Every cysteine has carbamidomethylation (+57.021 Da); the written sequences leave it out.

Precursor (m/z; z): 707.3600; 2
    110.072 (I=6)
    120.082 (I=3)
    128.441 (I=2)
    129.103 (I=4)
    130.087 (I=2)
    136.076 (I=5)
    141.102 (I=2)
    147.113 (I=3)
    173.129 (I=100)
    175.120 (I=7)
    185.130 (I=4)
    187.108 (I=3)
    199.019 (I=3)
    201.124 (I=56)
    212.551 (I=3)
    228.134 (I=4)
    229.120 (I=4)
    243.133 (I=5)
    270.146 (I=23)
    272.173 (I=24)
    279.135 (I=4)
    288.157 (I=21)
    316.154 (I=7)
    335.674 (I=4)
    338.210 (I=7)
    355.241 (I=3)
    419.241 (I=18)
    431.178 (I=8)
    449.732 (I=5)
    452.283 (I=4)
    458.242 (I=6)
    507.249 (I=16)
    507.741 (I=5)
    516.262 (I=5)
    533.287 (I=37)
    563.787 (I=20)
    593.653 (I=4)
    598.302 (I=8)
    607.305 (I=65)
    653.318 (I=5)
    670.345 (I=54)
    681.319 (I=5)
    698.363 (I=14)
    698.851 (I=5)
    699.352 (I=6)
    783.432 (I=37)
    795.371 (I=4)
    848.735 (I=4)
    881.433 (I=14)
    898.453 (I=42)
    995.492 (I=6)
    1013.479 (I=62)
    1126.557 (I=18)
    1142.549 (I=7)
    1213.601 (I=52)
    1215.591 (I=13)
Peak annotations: 110.07 is imm(H), 120.08 is imm(F), 173.13 is a2, 175.12 is y1, 201.12 is b2, 229.12 is int. LD, 270.15 is b3-H2O, 272.17 is y2, 288.16 is b3, 316.15 is int. SLD, 419.24 is y3, 431.18 is int. SLDD, 449.73 is y7++, 507.25 is y8++, 516.26 is b5, 533.29 is y4, 563.79 is y9++, 598.30 is y10-H2O++, 607.31 is y10++, 653.32 is y5-NH3, 670.35 is y5, 698.36 is parent-H2O++, 698.85 is parent-NH3++, 699.35 is parent-NH3++ isotope, 783.43 is y6, 881.43 is b8, 898.45 is y7, 995.49 is b9, 1013.48 is y8, 1126.56 is y9, 1142.55 is b10, 1213.60 is y10
Shortlist:
  SLSLDDLHNFPR, 90%
Molecular formula: C62H96N18O20
Bonds covered: 10 of 11
Protein: Sulfite oxidase, mitochondrial (SUOX, P51687)
Taxon: Homo sapiens
Observed mass: 1412.705 Da
Residues whose order the peaks leave open: S1-L2

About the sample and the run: Sample organism: Homo sapiens. Fragmented using HCD.